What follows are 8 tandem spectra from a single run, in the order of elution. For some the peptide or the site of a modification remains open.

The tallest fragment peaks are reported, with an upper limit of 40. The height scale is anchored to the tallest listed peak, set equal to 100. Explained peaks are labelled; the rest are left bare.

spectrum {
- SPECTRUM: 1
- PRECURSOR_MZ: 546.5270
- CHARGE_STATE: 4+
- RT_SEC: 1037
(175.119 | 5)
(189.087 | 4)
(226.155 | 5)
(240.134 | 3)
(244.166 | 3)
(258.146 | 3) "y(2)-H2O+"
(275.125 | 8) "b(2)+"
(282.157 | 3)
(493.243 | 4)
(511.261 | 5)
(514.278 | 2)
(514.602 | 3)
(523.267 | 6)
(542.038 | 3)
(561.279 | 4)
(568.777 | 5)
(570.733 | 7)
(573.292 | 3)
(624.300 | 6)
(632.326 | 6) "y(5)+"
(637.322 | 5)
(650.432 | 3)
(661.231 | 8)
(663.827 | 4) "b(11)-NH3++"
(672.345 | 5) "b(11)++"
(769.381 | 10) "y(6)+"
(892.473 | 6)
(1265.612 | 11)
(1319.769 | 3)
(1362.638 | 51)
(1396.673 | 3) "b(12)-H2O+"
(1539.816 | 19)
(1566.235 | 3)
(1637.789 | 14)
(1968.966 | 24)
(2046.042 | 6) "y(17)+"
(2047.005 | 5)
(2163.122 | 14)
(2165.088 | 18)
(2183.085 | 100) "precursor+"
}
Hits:
#1 HHSPKEEKQEIAHELNEK (90%)
Calculated monoisotopic mass: 2182.0767 Da; Protein: Trichohyalin-like isoform X1 (LOC113073665, A0A6P6N195); Position in protein: 492-509; Measured neutral mass: 2182.079 Da; Residues the ladder does not order: S3-I11, E14-K18

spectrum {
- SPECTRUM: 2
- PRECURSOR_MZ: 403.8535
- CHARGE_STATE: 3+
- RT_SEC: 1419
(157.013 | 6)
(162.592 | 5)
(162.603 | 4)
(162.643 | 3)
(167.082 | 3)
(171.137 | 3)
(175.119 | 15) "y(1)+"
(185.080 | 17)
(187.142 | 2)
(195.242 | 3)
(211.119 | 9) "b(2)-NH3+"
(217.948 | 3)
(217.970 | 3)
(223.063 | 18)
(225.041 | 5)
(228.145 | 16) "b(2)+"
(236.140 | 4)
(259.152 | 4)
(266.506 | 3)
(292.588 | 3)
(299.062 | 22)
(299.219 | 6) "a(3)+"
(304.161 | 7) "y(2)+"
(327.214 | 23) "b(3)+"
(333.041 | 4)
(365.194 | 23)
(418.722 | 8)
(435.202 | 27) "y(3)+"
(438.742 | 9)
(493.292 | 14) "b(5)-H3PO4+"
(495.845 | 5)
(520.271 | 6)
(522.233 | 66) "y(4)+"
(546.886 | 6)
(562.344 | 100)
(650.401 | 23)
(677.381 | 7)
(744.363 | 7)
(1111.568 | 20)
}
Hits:
#1 ARVPS(ph)PSMER (98%)
Calculated monoisotopic mass: 1208.5373 Da; Measured neutral mass: 1208.539 Da; Residues the ladder does not order: A1-R2, P4-P6

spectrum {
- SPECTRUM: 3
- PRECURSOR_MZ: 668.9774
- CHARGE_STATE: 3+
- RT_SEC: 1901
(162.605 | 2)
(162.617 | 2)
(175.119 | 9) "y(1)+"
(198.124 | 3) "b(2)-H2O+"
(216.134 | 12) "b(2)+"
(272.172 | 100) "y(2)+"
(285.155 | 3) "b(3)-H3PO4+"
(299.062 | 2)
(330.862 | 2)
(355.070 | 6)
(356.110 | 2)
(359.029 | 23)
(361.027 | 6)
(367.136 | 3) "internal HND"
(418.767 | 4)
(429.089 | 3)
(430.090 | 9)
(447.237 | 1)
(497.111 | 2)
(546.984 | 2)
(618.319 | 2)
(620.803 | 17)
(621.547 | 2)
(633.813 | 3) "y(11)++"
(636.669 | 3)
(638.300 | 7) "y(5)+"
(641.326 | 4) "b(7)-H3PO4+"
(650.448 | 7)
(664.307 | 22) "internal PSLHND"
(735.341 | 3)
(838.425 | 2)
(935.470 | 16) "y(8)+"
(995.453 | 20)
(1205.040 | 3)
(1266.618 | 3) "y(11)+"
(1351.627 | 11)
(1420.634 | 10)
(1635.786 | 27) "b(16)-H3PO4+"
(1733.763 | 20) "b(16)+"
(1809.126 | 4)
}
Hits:
#1 SKS(ph)PTSAPYAPSLHNDPR (75%)
#2 SKSPTS(ph)APYAPSLHNDPR (10%)
Protein: Syntaxin-binding protein 5-like (stxbp5l, A0A6P6KNJ3); Position in protein: 734-751; Measured neutral mass: 2003.910 Da

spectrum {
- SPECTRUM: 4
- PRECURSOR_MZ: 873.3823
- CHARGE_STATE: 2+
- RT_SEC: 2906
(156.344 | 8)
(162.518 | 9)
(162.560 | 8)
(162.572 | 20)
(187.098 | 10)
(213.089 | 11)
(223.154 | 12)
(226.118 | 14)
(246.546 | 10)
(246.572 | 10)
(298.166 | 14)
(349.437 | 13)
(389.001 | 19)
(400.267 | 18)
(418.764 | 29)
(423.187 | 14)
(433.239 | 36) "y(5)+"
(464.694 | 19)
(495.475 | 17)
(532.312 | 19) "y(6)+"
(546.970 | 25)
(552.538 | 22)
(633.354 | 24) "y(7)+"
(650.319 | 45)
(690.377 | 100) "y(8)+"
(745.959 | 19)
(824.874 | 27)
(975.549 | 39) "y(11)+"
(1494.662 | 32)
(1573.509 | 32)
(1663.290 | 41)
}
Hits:
#1 TDGS(ph)QSDTALGTVGTGAK (40%)
#2 TDGSQS(ph)DTALGTVGTGAK (35%)
#3 T(ph)DGSQSDTALGTVGTGAK (10%)
Measured neutral mass: 1744.750 Da

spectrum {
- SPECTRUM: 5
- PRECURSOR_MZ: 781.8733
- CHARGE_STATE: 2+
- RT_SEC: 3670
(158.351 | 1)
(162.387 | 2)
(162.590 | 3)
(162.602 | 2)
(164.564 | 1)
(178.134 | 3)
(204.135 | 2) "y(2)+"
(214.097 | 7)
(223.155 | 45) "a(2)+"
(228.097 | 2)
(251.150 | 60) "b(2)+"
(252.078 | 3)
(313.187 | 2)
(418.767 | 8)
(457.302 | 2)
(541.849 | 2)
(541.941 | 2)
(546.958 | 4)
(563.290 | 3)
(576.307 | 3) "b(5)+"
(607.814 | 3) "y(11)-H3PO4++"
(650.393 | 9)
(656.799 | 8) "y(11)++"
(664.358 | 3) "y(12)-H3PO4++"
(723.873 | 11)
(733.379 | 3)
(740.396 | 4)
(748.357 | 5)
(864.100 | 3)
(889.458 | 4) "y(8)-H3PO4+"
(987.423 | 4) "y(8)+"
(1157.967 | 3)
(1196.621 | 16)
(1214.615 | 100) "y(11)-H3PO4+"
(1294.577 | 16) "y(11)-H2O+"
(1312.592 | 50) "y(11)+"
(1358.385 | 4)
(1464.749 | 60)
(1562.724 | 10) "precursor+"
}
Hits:
#1 HLPIDLRTS(ph)MDGK (60%)
#2 HLPIDLRT(ph)SMDGK (30%)
Measured neutral mass: 1561.732 Da

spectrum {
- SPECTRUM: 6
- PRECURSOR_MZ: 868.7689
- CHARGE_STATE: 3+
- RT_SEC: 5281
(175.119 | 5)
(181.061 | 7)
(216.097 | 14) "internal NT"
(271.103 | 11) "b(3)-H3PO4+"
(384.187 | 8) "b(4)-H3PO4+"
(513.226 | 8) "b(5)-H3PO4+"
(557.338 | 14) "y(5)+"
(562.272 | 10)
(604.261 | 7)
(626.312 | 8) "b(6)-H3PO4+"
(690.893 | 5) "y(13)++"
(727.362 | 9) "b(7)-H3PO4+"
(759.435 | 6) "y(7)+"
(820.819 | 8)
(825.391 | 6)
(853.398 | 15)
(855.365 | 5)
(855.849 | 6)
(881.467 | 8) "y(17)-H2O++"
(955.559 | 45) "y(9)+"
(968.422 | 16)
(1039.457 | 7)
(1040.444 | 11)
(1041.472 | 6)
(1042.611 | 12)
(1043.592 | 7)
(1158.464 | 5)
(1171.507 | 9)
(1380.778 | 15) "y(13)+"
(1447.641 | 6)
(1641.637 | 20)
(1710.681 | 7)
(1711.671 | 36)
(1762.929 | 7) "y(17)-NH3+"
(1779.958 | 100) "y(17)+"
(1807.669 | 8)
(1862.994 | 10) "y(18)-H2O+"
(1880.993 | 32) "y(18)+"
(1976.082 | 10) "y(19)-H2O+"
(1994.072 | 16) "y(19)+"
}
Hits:
#1 S(ph)NSLELTPSNTPQLSPVTTPANKK (70%)
#2 SNS(ph)LELTPSNTPQLSPVTTPANKK (20%)
Measured neutral mass: 2603.285 Da

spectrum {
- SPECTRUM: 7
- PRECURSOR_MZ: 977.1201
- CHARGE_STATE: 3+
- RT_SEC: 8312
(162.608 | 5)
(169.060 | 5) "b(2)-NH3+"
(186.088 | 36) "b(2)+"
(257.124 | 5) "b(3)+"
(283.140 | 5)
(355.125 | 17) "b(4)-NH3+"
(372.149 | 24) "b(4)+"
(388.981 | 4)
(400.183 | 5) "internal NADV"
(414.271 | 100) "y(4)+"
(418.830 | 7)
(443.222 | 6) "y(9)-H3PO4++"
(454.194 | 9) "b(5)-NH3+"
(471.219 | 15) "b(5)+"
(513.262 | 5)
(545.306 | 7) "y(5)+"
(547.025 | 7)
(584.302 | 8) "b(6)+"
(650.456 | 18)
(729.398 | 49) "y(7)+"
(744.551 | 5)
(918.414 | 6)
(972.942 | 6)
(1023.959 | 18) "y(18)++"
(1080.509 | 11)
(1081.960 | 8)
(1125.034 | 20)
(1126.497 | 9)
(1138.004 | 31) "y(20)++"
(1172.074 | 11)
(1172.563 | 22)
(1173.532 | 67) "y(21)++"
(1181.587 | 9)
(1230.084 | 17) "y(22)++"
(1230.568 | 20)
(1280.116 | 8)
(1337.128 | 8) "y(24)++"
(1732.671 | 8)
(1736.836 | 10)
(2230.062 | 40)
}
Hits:
#1 ANADVLALDNVMNNDKFTSS(ph)PSMPGLK (60%)
#2 ANADVLALDNVMNNDKFTS(ph)SPSMPGLK (15%)
#3 ANADVLALDNVMNNDKFT(ph)SSPSMPGLK (15%)
Measured neutral mass: 2928.338 Da

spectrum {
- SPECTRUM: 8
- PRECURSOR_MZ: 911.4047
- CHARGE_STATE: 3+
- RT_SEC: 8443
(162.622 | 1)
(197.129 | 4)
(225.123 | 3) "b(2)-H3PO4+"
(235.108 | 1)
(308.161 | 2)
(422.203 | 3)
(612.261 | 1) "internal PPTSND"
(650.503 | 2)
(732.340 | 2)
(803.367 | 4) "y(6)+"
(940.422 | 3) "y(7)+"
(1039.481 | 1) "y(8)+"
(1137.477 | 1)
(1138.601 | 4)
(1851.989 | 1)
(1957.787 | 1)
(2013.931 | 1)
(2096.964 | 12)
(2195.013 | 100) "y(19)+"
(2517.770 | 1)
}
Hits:
#1 (ac)-S(ph)ITNPPTSNDAC(cam)LSIVHSLMC(cam)HR (25%)
#2 (ac)-SITNPPTSNDAC(cam)LS(ph)IVHSLMC(cam)HR (15%)
#3 (ac)-SITNPPTS(ph)NDAC(cam)LSIVHSLMC(cam)HR (10%)
#4 (ac)-SITNPPT(ph)SNDAC(cam)LSIVHSLMC(cam)HR (5%)
Measured neutral mass: 2731.192 Da

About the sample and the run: Organism: Carassius carassius. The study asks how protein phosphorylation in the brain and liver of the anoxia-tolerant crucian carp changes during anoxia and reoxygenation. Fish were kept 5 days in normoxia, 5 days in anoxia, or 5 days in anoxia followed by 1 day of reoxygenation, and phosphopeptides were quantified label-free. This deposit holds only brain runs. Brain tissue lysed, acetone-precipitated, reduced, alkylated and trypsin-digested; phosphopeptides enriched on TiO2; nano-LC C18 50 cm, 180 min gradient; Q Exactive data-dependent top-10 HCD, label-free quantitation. Digested with trypsin. Which instrument? Q Exactive.